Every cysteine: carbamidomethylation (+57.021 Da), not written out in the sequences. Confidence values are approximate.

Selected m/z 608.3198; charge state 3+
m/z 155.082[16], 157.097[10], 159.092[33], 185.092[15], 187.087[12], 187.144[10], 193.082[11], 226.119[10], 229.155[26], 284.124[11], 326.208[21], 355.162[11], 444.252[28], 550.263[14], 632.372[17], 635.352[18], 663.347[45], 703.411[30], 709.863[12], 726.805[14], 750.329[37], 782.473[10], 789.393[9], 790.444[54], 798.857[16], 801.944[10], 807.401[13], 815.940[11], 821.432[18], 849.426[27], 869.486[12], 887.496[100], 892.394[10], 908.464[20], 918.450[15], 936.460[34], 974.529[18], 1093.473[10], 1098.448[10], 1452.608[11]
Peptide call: TREYLWSPSAARLVSS (0.99)
Calculated mass: 1821.9373 Da
Measured neutral mass: 1821.938 Da
Fragment matches:
m/z 157.10: internal-SP-CO
m/z 159.09: imm. W
m/z 185.09: internal-SP
m/z 193.08: y2
m/z 444.25: y9 2+
m/z 550.26: b4
m/z 632.37: y6
m/z 635.35: a5
m/z 663.35: b5
m/z 703.41: y7
m/z 709.86: b12 2+
m/z 790.44: y8
m/z 815.94: b14 2+
m/z 821.43: a6
m/z 849.43: b6
m/z 869.49: y9-H2O
m/z 887.50: y9
m/z 908.46: a7
m/z 918.45: b7-H2O
m/z 936.46: b7
m/z 974.53: y10

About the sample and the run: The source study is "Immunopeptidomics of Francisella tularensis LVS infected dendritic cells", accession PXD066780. Peptides analyzed as is, no protease digest. Measurements were performed with Q Exactive as the instrument.